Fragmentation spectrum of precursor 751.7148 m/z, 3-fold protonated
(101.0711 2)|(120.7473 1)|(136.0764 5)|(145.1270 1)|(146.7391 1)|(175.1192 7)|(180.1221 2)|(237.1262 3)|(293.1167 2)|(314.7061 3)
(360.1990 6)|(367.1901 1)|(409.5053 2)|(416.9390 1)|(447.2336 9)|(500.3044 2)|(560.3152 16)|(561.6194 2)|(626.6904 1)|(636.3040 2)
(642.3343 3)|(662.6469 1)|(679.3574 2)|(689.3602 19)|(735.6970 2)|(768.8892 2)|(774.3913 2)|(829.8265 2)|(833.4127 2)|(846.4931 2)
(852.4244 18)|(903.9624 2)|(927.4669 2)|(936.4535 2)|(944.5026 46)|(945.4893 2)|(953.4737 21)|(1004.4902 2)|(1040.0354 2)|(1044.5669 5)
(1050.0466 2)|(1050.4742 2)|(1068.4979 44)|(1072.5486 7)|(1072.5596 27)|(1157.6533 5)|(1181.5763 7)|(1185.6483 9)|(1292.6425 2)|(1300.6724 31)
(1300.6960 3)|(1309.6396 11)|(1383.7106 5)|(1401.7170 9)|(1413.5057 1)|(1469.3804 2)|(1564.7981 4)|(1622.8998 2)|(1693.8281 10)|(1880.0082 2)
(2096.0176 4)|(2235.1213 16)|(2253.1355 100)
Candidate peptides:
1) (tmt)-RIEGSGDQIDTYELSGGAR (very strong)
Modified residues: a TMT 6/10/11-plex tag on the N-terminus
Elemental formula: C91[13C]4H154N27[15N]O35
Calculated mass: 2252.1236 Da
Error: -0.5 ppm
Intensity explained: 85%
Cleavages seen: 12 of 18
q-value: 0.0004
Protein: Dynamin-1 (Dnm1, P39053)
Position in protein: 343-361
Taxon: Mus musculus
Order not fixed by the main ion series: R1-E3, G4-D7
Interpreted peaks: imm(Q) 101.0711; imm(Y) 136.0764; y1+ 175.1192; internal YE 293.1167; b3++ 314.7061; y4+ 360.1990; y5+ 447.2336; y6+ 560.3152; b10-NH3++ 642.3343; y7+ 689.3602; b12-NH3++ 774.3913; y8+ 852.4244; b14++ 903.9624; b7-NH3+ 927.4669; y9-NH3+ 936.4535; b7+ 944.5026; y9+ 953.4737; b17++ 1004.4902; a8+ 1044.5669; y10-H2O+ 1050.4742; y10+ 1068.4979; b8+ 1072.5596; a9+ 1157.6533; y11+ 1181.5763; b9+ 1185.6483; b10+ 1300.6724; y12+ 1309.6396; b11-H2O+ 1383.7106; b11+ 1401.7170; b12+ 1564.7981; b13+ 1693.8281; p+ 2253.1355

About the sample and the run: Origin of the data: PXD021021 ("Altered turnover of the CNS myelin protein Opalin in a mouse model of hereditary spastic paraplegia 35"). The specimen is from Mus musculus. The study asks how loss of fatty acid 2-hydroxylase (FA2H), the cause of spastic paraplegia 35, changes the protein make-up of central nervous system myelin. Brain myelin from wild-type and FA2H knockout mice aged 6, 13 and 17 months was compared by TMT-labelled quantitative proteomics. Cleavage enzyme: trypsin. The measurements were made on LTQ Orbitrap Velos. Note that fragments of known charge are reported as if singly charged.